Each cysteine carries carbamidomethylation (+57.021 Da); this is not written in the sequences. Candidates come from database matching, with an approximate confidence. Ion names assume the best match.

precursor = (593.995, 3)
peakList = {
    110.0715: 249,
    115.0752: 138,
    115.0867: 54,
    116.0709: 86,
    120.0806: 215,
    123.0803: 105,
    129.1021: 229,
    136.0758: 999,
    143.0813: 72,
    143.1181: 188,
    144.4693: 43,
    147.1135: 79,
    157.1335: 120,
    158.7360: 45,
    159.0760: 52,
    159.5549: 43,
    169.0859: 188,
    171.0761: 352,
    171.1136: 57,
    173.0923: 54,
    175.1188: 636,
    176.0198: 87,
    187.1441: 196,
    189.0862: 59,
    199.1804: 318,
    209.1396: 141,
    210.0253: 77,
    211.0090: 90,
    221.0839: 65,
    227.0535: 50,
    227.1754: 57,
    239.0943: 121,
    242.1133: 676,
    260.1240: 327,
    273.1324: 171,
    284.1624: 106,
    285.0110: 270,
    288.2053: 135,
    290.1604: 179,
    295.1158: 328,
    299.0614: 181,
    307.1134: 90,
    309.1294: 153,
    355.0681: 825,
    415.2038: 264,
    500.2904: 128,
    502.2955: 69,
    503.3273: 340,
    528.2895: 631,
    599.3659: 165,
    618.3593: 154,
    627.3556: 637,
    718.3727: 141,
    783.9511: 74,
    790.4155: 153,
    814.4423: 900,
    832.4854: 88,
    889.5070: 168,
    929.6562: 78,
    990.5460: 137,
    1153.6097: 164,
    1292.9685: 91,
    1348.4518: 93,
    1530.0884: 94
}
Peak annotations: y1+ 175.1188, y4+ 503.3273, y5+ 618.3593, y7+ 832.4854, y8+ 889.5070, y9+ 990.5460, y10+ 1153.6097, b4+ 415.2038, b5+ 528.2895, b6+ 627.3556, b7+ 790.4155, a5+ 500.2904, TGT-H2O internal 242.1133, TGT internal 260.1240, immonium Y 136.0758
Suggested sequence: RGSNLVYTGTLDSLKR (high)
Modified residues: none; Formula: C76H130N24O25; Backbone bonds with an ion: 9 of 15; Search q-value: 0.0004; Measured neutral mass: 1778.963 Da; Residues whose order the peaks leave open: R1-N4, T10-L11, S13-K15

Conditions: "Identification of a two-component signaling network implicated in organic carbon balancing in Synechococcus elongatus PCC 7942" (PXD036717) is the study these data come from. The sample was prepared from Synechococcus elongatus PCC 7942 = FACHB-805. Recorded for this sample: strain: PCC 7942; material: cells; genotype: sucrose export strain (CscB-SPS); extract: streptavidin-enriched biotinylated proteins; comparison: ManS-APEX2 bait versus parent strain without fusion. The proteins were cleaved with trypsin. MS/MS acquired on Q Exactive. Multiply charged fragments may be listed at their singly charged m/z, since the data were charge-deconvoluted.